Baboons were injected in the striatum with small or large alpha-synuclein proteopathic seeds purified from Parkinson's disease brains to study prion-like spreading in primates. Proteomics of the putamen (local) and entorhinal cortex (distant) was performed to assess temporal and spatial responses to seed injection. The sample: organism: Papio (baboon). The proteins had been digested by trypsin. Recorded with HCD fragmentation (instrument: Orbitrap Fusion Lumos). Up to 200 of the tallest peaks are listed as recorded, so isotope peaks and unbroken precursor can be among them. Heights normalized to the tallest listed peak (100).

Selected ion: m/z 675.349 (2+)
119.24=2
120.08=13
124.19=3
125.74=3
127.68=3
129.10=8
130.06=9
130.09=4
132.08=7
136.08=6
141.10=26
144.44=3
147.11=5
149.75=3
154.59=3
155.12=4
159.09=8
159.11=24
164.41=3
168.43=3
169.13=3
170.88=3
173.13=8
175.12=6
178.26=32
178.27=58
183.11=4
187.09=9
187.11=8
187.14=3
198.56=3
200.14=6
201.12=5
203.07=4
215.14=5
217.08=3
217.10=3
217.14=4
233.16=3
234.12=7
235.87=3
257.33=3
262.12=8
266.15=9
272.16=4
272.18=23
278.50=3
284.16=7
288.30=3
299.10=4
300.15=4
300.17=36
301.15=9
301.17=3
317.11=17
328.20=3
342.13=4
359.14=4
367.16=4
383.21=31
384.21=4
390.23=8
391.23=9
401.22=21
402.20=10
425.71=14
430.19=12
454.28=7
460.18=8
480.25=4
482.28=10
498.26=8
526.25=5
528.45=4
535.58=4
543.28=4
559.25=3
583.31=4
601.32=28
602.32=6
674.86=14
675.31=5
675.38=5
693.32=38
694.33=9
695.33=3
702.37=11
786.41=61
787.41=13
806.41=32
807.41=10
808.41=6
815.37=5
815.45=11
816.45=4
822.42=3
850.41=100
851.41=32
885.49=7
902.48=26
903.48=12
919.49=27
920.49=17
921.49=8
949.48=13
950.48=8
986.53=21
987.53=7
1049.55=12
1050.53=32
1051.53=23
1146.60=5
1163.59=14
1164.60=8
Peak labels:
147.11 → y1
391.23 → y3
850.41 → y7
425.71 → y7^2
949.48 → y8
1050.53 → y9
300.17 → b2
401.22 → b3
129.10 → y1-H2O
130.09 → y1-NH3
786.41 → y7-CH4SO
986.53 → y9-CH4SO
383.21 → b3-H2O
482.28 → b4-H2O
272.18 → a2
359.14 → internal NM[Oxidation]P
460.18 → internal PTNM[Oxidation]
120.08 → imm. F
159.09 → imm. W
384.21 → b3-H2O M+1
787.41 → y7-CH4SO M+1
851.41 → y7 M+1
950.48 → y8 M+1
987.53 → y9-CH4SO M+1
1051.53 → y9 M+1
Best candidate: LWTVPTNM[Oxidation]PFK (high)
Modifications: oxidation on M8; Chemical formula: C64H96N14O16S; Cleavages seen: 5 of 10; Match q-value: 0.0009; Residues whose order the peaks leave open: L1-W2, P5-M8, P9-F10